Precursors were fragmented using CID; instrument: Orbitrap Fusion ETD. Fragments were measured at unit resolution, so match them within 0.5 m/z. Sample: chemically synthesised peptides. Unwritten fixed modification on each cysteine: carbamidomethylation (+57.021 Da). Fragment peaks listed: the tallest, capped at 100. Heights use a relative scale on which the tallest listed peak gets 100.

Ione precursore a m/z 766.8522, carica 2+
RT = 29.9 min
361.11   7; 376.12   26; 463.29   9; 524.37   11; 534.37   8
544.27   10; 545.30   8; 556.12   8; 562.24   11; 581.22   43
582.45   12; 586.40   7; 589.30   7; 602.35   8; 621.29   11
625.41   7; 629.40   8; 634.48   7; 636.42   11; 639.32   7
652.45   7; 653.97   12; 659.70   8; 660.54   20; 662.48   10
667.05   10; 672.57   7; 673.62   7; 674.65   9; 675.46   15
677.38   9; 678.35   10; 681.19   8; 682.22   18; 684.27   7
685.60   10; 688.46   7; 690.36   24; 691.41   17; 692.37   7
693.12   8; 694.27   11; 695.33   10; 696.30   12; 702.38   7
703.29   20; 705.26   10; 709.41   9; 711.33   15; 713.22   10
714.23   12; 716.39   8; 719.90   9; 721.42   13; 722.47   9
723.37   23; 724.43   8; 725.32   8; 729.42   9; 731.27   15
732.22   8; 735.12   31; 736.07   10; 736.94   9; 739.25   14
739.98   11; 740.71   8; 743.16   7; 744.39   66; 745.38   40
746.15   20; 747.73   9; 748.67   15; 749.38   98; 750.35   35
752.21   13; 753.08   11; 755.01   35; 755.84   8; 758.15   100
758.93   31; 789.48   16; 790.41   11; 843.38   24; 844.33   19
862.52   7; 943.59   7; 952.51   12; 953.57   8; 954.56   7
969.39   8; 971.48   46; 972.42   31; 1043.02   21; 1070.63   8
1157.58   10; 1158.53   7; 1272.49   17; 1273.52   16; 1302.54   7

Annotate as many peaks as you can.
361.11 y3, 376.12 b3, 463.29 b4, 524.37 y4, 534.37 a5, 544.27 b5-H2O, 562.24 b5, 581.22 y5, 690.36 b6, 744.39 y6, 745.38 y6 13C, 758.15 parent-H2O²⁺, 789.48 b7, 843.38 y7, 952.51 b8, 953.57 b8 13C, 971.48 y8, 972.42 y8 13C, 1070.63 y9, 1157.58 y10, 1158.53 y10 13C, 1272.49 y11, 1273.52 y11 13C

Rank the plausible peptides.
#1 PYDSVQVYGYEGR, probability 0.99

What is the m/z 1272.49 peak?
Ion: y11. m/z: 1272.49. Corresponds to the last 11 residues (DSVQVYGYEGR), charge 1+.